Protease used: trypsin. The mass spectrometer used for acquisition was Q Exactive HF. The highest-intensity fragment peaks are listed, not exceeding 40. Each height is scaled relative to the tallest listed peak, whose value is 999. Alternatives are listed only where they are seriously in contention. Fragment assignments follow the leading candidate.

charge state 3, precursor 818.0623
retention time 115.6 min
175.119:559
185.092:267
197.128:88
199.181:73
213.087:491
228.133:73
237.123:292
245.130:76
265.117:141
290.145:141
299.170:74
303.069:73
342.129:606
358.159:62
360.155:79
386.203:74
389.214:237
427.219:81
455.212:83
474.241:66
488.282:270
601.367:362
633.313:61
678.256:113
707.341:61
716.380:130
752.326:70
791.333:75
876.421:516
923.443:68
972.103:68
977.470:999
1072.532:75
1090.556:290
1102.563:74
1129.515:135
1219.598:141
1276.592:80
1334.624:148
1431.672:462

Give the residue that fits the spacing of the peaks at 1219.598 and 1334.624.
The distance between the peaks is 115.026, which fits the residue mass of aspartate (D), 115.027.

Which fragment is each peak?
mz,ion
175.119,y1
290.145,y2
389.214,y3
488.282,y4
601.367,y5
876.421,y7
977.470,y8
1090.556,y9
1219.598,y10
1334.624,y11
1431.672,y12
265.117,b2
707.341,y12-H2O++
678.256,b6-H2O
791.333,b7-H2O
237.123,a2
185.092,int. PD-CO
197.128,int. VP
213.087,int. PD
299.170,int. QGL
342.129,int. PDE
358.159,int. DEL
455.212,int. PDEL

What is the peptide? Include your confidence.
TYMDQGLLVPDELTC[+57.0215]DLVVDR
How sure: very strong, 99%
Other possibilities: none close

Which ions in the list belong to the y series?
y1, y2, y3, y4, y5, y7, y8, y9, y10, y11 and y12.

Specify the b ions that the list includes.
b2.